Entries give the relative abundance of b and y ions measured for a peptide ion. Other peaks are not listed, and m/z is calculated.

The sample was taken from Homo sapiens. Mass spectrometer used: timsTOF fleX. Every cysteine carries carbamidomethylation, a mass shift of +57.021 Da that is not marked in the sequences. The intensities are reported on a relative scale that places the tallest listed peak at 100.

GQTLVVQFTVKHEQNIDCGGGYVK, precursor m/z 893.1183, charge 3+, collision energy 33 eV
<pre>
598.36		59 (b6)
738.83		100 (y13^2)
855.37		65 (y8)
976.47		71 (y17^2)
1040.50		67 (y18^2)
1073.60		53 (b10)
1090.03		80 (y19^2)
1216.59		55 (b22^2)
</pre>

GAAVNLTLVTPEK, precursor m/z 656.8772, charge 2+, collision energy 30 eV
<pre>
299.17		69 (b4)
373.21		67 (y3)
474.26		100 (y4)
526.30		58 (b6)
573.32		96 (y5)
627.35		18 (b7)
686.41		47 (y6)
740.43		54 (b8)
787.46		59 (y7)
839.50		42 (b9)
900.54		51 (y8)
940.55		52 (b10)
1014.58		69 (y9)
1113.65		57 (y10)
</pre>

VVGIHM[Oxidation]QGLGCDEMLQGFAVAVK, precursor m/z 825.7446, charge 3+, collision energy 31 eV
<pre>
634.39		86 (y6)
642.30		69 (b12^2)
691.41		74 (y7)
706.82		91 (b13^2)
762.86		85 (y14^2)
772.34		67 (b14^2)
819.47		31 (y8)
838.42		63 (b8)
892.91		100 (b16^2)
921.42		75 (b17^2)
932.56		86 (y9)
951.51		47 (b9)
994.96		31 (b18^2)
1115.53		64 (b21^2)
1283.59		59 (b12)
1543.67		14 (b14)
</pre>

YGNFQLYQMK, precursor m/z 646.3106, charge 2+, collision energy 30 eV
<pre>
335.14		63 (b3)
406.21		19 (y3)
482.20		35 (b4)
569.28		27 (y4)
610.26		37 (b5)
682.36		53 (y5)
723.35		36 (b6)
810.42		100 (y6)
957.49		53 (y7)
1014.47		29 (b8)
1071.53		31 (y8)
1128.55		7 (y9)
</pre>

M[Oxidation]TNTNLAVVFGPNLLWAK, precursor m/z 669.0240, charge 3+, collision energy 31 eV
<pre>
404.23		13 (y3)
421.25		100 (y7^2)
449.76		58 (y8^2)
464.18		21 (b4)
517.31		64 (y4)
523.30		29 (y9^2)
572.83		40 (y10^2)
578.22		31 (b5)
691.31		47 (b6)
762.35		35 (b7)
841.49		38 (y7)
861.41		40 (b8)
898.51		38 (y8)
960.48		28 (b9)
1045.58		51 (y9)
1107.55		29 (b10)
1144.65		23 (y10)
1164.57		16 (b11)
</pre>

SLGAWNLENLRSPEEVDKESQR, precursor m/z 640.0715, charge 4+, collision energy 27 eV
<pre>
303.18		64 (y2)
495.75		36 (y8^2)
515.26		78 (b5)
519.25		47 (y4)
608.79		100 (y10^2)
647.35		53 (y5)
652.31		59 (y11^2)
742.39		64 (b7)
762.37		42 (y6)
786.90		56 (y13^2)
861.44		78 (y7)
908.45		78 (y15^2)
964.99		40 (y16^2)
990.49		79 (y8)
1022.01		59 (y17^2)
1084.53		12 (b19^2)
1119.53		88 (y9)
</pre>